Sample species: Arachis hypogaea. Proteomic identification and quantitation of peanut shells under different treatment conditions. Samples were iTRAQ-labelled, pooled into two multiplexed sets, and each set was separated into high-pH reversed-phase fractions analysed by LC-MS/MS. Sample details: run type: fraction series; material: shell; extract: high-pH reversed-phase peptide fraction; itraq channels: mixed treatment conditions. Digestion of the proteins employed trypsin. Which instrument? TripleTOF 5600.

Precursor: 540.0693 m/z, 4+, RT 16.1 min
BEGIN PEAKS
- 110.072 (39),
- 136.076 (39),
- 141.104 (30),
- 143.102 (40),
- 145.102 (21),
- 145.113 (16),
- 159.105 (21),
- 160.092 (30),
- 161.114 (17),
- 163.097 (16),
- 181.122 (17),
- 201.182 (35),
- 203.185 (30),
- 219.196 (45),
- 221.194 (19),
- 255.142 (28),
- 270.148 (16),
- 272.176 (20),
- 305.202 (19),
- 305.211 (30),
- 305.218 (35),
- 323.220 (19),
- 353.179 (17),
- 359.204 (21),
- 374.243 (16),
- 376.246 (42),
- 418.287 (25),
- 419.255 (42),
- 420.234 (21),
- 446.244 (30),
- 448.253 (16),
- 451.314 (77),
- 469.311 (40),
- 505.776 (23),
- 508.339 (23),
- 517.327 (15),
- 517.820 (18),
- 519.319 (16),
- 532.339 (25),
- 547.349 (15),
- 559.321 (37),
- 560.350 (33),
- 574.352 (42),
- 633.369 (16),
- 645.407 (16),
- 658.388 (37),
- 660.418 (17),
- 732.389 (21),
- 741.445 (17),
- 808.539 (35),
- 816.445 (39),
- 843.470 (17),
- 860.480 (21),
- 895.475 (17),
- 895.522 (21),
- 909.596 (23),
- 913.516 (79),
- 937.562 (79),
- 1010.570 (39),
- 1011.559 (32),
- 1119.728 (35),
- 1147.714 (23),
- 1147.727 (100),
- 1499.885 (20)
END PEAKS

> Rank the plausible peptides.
{"[iTRAQ8plex]-AK[iTRAQ8plex]EPLPPGTVLSSPR": "99%"}

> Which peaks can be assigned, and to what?
1147.727 -> b5, 913.516 -> y9, 376.246 -> b1, 1010.570 -> y10, 816.445 -> y8, 559.321 -> y5, 658.388 -> y6, 1119.728 -> a5, 808.539 -> b2, 305.211 -> whole tag, 446.244 -> y4, 255.142 -> y2-NH3, 909.596 -> a3, 505.776 -> y10++, 359.204 -> y3, 272.176 -> y2, 1499.885 -> b9, 517.820 -> b4++, 353.179 -> internal PPGT, 741.445 -> b9-H2O++, 448.253 -> y9-H2O++

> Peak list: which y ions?
y2, y3, y4, y5, y6, y8, y9 and y10.

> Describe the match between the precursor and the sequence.
m/z calculated: 540.0767. Resulting error: -13.8 ppm.